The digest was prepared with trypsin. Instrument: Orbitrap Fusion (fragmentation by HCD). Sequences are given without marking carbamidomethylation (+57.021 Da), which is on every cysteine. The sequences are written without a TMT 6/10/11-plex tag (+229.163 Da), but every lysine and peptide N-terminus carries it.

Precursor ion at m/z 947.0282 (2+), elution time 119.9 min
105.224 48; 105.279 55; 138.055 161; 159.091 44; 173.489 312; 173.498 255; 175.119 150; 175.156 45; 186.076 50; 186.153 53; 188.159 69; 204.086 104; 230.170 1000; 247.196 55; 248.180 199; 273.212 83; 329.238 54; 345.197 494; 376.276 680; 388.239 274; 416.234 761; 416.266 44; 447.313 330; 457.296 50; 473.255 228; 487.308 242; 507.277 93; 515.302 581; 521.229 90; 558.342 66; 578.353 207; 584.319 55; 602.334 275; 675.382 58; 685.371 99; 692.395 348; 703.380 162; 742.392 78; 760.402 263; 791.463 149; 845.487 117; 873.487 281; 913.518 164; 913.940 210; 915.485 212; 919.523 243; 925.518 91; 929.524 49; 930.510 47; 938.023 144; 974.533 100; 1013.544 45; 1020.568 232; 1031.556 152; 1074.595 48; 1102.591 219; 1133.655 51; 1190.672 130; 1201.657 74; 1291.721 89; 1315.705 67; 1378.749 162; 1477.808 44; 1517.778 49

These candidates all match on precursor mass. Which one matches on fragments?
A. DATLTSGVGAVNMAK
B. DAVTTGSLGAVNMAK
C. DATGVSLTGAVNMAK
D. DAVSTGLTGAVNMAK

Answer: D
Ion types: b and y; matched: 15 for A, 17 for B, 19 for C and 24 for D.

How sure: near certain
Assigned peaks: y1 (376.276); y2 (447.313); y3 (578.353); y4 (692.395); y5 (791.463); y7 (919.523); y8 (1020.568); y9 (1133.655); y10 (1190.672); y11 (1291.721); y12 (1378.749); b1 (345.197); b2 (416.234); b3 (515.302); b4 (602.334); b5 (703.380); b6 (760.402); b7 (873.487); b8 (974.533); b9 (1031.556); b10 (1102.591); b11 (1201.657); b12 (1315.705); b14 (1517.778); b4-H2O (584.319); b5-H2O (685.371); b6-H2O (742.392); b9-H2O (1013.544); a2 (388.239); a3 (487.308); a5 (675.382); a7 (845.487); a10 (1074.595); precursor-H2O^2+ (938.023); cleaved tag (230.170)